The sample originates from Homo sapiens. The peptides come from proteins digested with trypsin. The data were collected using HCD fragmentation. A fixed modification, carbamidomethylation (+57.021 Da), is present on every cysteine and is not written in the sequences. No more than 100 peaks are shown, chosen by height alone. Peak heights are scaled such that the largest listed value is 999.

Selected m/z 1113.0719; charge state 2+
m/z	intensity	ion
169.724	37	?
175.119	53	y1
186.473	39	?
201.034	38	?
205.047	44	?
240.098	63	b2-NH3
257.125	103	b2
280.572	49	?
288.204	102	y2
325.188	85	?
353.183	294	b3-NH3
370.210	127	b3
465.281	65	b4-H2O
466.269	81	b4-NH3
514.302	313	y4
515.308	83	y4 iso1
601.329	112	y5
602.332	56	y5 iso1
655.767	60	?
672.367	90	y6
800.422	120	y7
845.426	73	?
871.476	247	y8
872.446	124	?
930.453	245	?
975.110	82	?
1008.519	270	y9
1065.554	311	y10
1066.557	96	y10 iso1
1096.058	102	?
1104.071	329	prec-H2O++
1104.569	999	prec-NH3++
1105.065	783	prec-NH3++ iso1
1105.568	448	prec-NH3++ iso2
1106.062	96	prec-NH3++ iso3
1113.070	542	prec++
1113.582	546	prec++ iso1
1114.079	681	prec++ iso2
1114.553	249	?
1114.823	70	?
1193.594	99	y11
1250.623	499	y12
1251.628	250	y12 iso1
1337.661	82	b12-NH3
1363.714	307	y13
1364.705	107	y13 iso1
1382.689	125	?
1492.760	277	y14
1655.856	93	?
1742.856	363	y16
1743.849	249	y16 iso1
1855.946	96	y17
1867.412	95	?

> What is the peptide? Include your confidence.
{"QQLLSYELGQGHAQASPEIR": "99%"}

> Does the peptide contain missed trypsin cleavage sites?
None present.

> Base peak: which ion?
m/z 1104.569 is labelled prec-NH3++, which refers to the whole peptide after loss of ammonia.